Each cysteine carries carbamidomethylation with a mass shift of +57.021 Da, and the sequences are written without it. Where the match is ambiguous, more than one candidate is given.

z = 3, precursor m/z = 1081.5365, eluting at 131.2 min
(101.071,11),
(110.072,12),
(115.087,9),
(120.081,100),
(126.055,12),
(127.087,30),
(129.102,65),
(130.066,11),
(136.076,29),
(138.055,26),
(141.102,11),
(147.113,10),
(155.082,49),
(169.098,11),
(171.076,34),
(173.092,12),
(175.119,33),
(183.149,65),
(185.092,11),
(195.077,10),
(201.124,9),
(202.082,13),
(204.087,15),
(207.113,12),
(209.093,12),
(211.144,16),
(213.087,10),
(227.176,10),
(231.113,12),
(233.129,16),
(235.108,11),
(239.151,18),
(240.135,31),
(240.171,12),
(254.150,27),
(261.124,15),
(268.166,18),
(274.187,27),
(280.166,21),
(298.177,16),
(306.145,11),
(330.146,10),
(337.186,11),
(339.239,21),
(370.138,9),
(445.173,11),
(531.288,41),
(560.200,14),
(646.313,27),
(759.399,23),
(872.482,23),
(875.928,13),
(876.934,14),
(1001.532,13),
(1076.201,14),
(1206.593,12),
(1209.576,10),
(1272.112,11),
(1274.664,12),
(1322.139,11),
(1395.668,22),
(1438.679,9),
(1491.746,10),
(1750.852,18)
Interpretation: VGPLSFTEGSNFQKPYSETTAELIDQEVR (prob. 90%)
Modifications: none
Elemental formula: C143H220N36O50
Precursor error: +3.0 ppm
Cleavages seen: 13 of 28
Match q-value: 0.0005
From protein: BMA-SPG-7, isoform d (bma-spg-7, A0A0I9NBH9)
Protein positions: 696-724
Species: Brugia malayi
Observed mass: 3241.588 Da
Assigned peaks:
(101.071,11) Q immonium,
(110.072,12) unknown,
(115.087,9) unknown,
(120.081,100) F immonium,
(126.055,12) unknown,
(127.087,30) unknown,
(129.102,65) a2,
(130.066,11) unknown,
(136.076,29) Y immonium,
(138.055,26) unknown,
(141.102,11) unknown,
(147.113,10) unknown,
(155.082,49) unknown,
(169.098,11) unknown,
(171.076,34) unknown,
(173.092,12) unknown,
(175.119,33) y1,
(183.149,65) unknown,
(185.092,11) unknown,
(195.077,10) unknown,
(201.124,9) unknown,
(202.082,13) unknown,
(204.087,15) unknown,
(207.113,12) unknown,
(209.093,12) unknown,
(211.144,16) unknown,
(213.087,10) unknown,
(227.176,10) unknown,
(231.113,12) unknown,
(233.129,16) unknown,
(235.108,11) unknown,
(239.151,18) unknown,
(240.135,31) unknown,
(240.171,12) unknown,
(254.150,27) b3,
(261.124,15) unknown,
(268.166,18) int. GPL,
(274.187,27) y2,
(280.166,21) int. PLS-H2O,
(298.177,16) int. PLS,
(306.145,11) unknown,
(330.146,10) unknown,
(337.186,11) unknown,
(339.239,21) unknown,
(370.138,9) unknown,
(445.173,11) unknown,
(531.288,41) y4,
(560.200,14) unknown,
(646.313,27) y5,
(759.399,23) y6,
(872.482,23) y7,
(875.928,13) y15²⁺,
(876.934,14) b16²⁺,
(1001.532,13) y8,
(1076.201,14) unknown,
(1206.593,12) y21²⁺,
(1209.576,10) unknown,
(1272.112,11) unknown,
(1274.664,12) y11,
(1322.139,11) unknown,
(1395.668,22) unknown,
(1438.679,9) y25²⁺,
(1491.746,10) unknown,
(1750.852,18) y15

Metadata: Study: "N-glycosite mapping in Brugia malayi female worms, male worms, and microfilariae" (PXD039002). Derived from Brugia malayi. Sample conditions: material: microfilariae; time: microfilariae; treatment: PNGase F deglycosylation in 18O water; extract: total tryptic peptides (no enrichment). Proteolytic enzyme: trypsin. The mass spectrometer used was Q Exactive, with HCD as the fragmentation method.